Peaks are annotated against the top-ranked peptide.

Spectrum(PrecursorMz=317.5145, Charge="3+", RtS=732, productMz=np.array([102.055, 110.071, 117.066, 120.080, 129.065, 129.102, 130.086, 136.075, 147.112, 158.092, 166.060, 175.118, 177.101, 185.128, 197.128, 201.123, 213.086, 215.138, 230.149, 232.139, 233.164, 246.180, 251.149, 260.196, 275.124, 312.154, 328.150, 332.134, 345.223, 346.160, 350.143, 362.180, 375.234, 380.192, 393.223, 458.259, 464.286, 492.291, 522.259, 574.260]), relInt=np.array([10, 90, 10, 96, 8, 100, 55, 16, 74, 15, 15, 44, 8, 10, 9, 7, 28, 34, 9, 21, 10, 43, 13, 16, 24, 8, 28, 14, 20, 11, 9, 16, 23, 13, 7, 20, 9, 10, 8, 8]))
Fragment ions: 175.118 [y1] | 232.139 [y2] | 345.223 [y3] | 492.291 [y4] | 275.124 [b2] | 346.160 [b3] | 158.092 [y1-NH3] | 328.150 [b3-H2O] | 110.071 [immonium H] | 120.080 [immonium F]
Sequence: HHALFLGR [85%]
Mods: none; Theoretical neutral mass: 949.5246 Da; Precursor error: -3.1 ppm; Intensity explained: 37%; Bond coverage: 6 of 7; Precursor neutral mass: 949.522 Da

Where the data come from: The sample was digested using trypsin. The measurements used Q Exactive HF as the mass spectrometer and HCD for fragmentation.